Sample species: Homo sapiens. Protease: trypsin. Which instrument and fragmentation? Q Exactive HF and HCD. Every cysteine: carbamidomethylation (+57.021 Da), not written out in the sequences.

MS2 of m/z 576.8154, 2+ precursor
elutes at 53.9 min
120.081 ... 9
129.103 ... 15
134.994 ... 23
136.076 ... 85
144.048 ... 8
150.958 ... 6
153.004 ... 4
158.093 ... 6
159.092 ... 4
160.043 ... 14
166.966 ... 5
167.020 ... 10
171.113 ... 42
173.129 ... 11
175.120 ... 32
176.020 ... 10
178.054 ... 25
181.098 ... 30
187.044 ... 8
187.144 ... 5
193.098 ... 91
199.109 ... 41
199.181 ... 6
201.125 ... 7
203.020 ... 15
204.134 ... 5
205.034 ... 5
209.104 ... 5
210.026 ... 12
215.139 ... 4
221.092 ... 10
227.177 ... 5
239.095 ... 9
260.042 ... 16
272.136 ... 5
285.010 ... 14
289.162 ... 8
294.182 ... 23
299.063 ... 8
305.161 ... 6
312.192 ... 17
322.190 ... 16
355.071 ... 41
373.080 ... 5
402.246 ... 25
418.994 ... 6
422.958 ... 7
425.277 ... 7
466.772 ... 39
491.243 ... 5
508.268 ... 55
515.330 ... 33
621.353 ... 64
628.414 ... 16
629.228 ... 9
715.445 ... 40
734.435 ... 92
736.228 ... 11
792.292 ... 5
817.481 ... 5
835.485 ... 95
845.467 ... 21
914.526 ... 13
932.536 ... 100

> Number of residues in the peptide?
Its length is 9 residues.

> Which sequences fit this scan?
GYPTLLWFR
Confidence: confident

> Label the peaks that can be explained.
120.081 immonium F, 136.076 immonium Y, 158.093 y1-NH3, 159.092 immonium W, 171.113 internal PT-CO, 175.120 y1, 181.098 internal PT-H2O, 187.144 internal TL-CO, 193.098 a2, 199.109 internal PT, 199.181 internal LL-CO, 215.139 internal TL, 221.092 b2, 227.177 internal LL, 294.182 internal PTL-H2O, 305.161 y2-NH3, 312.192 internal PTL, 322.190 y2, 425.277 internal PTLL, 466.772 y7++, 491.243 y3-NH3, 508.268 y3, 621.353 y4, 734.435 y5, 817.481 y6-H2O, 835.485 y6, 914.526 y7-H2O, 932.536 y7

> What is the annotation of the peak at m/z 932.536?
Identity of m/z 932.536: y7 - the last 7 residues (PTLLWFR), charge 1+.

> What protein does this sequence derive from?
Thioredoxin domain-containing protein 5 (TXNDC5, Q8NBS9), residues 261 to 269.

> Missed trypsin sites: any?
The peptide contains none.